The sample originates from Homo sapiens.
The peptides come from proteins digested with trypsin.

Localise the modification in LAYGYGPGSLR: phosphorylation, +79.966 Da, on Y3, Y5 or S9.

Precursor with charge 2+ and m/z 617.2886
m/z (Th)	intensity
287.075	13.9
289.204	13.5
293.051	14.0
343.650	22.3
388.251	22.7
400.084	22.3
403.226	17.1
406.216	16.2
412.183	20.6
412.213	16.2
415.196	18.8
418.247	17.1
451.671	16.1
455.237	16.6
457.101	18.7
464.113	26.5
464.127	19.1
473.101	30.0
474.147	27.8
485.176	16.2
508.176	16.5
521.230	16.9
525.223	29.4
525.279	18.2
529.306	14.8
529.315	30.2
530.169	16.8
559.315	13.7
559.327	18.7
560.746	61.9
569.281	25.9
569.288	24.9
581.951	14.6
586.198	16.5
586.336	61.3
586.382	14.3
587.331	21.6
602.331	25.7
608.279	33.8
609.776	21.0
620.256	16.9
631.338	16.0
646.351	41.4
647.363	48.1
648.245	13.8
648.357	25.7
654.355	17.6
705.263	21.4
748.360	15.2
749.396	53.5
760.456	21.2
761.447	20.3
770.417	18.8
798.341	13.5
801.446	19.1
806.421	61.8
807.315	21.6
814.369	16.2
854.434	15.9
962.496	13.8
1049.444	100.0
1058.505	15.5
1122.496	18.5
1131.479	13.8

When tested against b4 at 485.176, y7 at 749.396 and y8 at 806.421, the placement at Y3 holds and the placement at Y5 does not. Supporting ion data: y6 at 586.336, y7 at 749.396 and y8 at 806.421. Fit: Y3, not S9. The site is Y3: LAY(ph)GYGPGSLR.

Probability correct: 99%
Assigned peaks: y5 = 529.306, y6 +G = 586.336, y7 +Y = 749.396, y8 +G = 806.421, y9 +Y(ph) = 1049.444, y9++ = 525.223, y10++ +A = 560.746, b4 = 485.176, b5 +Y = 648.245, b6 +G = 705.263, p-H2O++ = 608.279